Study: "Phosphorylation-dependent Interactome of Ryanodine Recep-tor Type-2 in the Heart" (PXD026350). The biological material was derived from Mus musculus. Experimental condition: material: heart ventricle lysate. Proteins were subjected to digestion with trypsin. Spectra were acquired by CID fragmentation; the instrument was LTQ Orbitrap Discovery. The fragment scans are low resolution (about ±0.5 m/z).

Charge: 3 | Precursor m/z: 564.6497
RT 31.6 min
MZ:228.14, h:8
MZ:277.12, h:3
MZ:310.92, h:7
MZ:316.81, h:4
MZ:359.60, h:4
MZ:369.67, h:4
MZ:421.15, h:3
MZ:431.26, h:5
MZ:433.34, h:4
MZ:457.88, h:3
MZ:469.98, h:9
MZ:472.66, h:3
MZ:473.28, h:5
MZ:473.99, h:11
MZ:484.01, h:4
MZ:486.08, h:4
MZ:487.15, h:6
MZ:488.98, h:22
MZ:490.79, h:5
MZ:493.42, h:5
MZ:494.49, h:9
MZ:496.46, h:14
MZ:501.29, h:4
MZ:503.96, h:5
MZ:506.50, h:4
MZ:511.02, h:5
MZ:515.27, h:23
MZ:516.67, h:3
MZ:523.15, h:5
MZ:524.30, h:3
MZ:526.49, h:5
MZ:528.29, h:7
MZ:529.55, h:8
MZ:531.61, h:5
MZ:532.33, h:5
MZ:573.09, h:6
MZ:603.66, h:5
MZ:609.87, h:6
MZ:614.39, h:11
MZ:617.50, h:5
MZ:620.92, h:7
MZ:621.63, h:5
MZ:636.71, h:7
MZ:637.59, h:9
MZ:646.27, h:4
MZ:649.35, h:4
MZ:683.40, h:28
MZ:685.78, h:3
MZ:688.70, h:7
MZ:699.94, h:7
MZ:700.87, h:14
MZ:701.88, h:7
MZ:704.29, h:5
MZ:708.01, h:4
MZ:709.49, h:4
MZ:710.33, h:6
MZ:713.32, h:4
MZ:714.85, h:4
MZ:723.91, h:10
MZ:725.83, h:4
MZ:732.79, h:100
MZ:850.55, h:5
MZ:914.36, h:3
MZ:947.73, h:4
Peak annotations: {"y5": 637.59, "y9^2": 496.46, "y11^2": 609.87, "y13^2": 732.79, "y13^3": 488.98, "b2": 228.14, "y13-H2O^2": 723.91, "y12^2 or b6-H2O": 683.40, "b13-NH3^2 or b13-H2O^2": 700.87}
Matches:
#1 [Carbamidomethyl]-GLVM[Oxidation]VKPGSIQPHQK, 0.60
#2 none of these, 0.40
Observed mass: 1690.927 Da